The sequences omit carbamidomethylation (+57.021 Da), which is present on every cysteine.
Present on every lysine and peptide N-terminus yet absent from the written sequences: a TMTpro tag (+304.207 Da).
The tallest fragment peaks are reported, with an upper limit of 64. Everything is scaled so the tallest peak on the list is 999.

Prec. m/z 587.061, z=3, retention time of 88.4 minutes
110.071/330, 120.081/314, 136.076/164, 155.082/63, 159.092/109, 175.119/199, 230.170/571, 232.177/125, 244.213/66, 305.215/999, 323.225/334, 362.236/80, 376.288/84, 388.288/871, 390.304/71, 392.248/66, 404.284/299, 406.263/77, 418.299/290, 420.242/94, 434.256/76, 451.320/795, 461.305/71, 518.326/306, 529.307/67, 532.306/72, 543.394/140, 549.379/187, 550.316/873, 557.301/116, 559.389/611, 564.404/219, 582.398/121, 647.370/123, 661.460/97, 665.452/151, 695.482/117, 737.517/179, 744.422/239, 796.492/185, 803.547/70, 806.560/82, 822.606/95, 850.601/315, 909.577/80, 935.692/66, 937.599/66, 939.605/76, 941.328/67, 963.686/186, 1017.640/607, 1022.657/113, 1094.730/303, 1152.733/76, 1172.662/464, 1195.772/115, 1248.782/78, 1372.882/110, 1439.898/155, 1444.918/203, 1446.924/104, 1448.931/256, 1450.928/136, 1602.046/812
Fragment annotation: y1 +K 451.32; y2 +L 564.40; y3 +T 665.45; y4 +M 796.49; y5 +I 909.58; y6 +L 1022.66; b1 +K 737.52; b2 +L 850.60; b3 +I 963.69; b4 +M 1094.73; b5 +T 1195.77; a2 822.61; a3 935.69; tag ion 305.22
Match: KLIMTLK
Probability correct: 99%
Modifications: only the fixed ones
Chemical formula: C63[13C]21H150N12[15N]6O18S
Backbone bonds with an ion: 6 of 6
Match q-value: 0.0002
Precursor neutral mass: 1758.161 Da
Order not fixed by the main ion series: none

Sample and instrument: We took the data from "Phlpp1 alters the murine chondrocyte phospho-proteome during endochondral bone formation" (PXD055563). The sample comes from Mus musculus. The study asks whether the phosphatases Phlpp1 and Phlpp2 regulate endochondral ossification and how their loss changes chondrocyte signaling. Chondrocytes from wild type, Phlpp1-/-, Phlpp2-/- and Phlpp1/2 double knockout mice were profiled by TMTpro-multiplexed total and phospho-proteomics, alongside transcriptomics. Sample details: material: chondrocytes; extract: total protein (unenriched); fraction: 08. Proteins were proteolysed with trypsin. The data come from Orbitrap Fusion Lumos.